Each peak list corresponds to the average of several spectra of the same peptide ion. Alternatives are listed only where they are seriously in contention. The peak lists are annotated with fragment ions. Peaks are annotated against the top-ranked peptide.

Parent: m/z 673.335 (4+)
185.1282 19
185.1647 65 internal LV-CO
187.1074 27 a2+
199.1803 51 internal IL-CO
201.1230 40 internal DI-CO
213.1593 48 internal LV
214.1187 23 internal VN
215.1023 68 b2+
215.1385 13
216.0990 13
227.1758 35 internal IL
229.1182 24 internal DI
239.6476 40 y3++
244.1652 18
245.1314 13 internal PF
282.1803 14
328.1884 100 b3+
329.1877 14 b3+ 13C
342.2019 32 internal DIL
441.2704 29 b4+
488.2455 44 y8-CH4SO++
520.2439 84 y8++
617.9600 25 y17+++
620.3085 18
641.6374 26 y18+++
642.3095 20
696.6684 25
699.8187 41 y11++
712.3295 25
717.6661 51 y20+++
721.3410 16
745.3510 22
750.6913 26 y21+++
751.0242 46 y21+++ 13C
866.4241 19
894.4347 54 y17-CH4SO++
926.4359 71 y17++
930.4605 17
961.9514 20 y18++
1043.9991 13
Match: VDILVNNAGGGGPKPFDMPM[Oxidation]ADFRR, low, 45%; VDILVNNAGGGGPKPFDM[Oxidation]PMADFRR, low, 45%
Localization is not certain.
From protein: 7alpha-hydroxysteroid dehydrogenase (hdhA, P0AET8)
Position in protein: 89-113
Organism: Escherichia coli

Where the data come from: Taxonomy: Escherichia coli. Dissociation method: HCD.